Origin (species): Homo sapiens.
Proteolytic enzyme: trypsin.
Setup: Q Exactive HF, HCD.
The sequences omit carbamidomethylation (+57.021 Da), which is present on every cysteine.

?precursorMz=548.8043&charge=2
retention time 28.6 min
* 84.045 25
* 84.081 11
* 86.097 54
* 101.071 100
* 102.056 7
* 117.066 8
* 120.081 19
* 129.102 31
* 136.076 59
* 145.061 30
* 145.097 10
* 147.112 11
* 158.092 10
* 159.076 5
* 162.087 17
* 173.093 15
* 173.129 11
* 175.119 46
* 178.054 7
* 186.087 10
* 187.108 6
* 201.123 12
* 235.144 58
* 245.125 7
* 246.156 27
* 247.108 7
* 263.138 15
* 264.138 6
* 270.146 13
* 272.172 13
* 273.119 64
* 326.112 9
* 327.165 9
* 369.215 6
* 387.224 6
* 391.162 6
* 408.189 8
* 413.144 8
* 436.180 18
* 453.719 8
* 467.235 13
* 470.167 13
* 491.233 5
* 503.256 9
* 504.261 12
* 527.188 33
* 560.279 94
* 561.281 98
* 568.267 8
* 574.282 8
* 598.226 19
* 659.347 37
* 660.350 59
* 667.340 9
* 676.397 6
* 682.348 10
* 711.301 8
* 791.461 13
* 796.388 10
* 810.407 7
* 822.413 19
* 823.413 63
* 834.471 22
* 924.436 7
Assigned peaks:
- 136.076: imm Y
- 235.144: a2
- 129.102: y1-H2O
- 834.471: y8
- 263.138: b2
- 467.235: b9-NH3²⁺
- 147.112: y1
- 84.081: imm K-NH3
- 245.125: b2-H2O
- 676.397: y6
Peptide call: VYGTTGTK(carb)VK (unlikely)
Neutral mass: 1095.594 Da